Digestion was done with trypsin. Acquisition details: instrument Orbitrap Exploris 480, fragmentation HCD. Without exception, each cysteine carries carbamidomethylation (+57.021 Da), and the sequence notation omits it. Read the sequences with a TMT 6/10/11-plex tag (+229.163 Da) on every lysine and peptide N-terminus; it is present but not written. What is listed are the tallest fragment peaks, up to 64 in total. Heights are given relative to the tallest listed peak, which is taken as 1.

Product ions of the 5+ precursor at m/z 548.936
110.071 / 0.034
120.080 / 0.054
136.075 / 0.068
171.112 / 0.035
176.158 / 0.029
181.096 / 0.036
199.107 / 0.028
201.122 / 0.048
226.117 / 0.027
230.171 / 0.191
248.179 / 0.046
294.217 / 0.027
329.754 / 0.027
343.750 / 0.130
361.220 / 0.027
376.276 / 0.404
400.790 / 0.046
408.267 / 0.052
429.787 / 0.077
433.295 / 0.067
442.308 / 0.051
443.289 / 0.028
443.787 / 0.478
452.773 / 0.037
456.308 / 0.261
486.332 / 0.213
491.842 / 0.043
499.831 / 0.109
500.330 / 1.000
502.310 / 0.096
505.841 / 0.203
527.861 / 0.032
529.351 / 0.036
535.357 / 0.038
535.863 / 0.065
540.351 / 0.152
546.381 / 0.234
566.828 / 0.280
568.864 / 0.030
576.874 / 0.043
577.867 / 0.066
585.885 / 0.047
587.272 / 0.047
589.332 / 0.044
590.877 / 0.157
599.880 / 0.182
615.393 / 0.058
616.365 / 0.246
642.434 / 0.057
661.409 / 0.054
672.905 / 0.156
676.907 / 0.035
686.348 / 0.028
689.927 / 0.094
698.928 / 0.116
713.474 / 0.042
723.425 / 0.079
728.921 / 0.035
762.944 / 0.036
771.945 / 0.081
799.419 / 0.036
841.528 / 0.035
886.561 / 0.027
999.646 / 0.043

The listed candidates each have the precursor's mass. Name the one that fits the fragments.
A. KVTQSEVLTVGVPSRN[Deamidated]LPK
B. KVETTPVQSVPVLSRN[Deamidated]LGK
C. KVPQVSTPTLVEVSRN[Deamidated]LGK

C, peptide KVPQVSTPTLVEVSRN[Deamidated]LGK.

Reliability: very high
Assignments:
- y1, 376.276
- y8^2, 566.828
- b4^2, 456.308
- y9^2, 616.365
- y3, 546.381
- b5^2, 505.841
- whole tag, 230.171
- b7^2, 599.880
- b7-H2O^2, 590.877
- y10^2, 672.905
- b6-H2O^2, 540.351
- b2^2, 343.750
- b9^2, 698.928
- y7^2, 502.310
- b9-H2O^2, 689.927
- y12^2, 771.945
- y11^2, 723.425
- y2, 433.295
- y4, 661.409
- y6^2, 452.773
- y12-H2O^2, 762.944
- y3-NH3, 529.351
- TP-H2O internal, 181.096
- LG internal, 171.112
- TP internal, 199.107
- PQ internal, 226.117
- b1^2, 294.217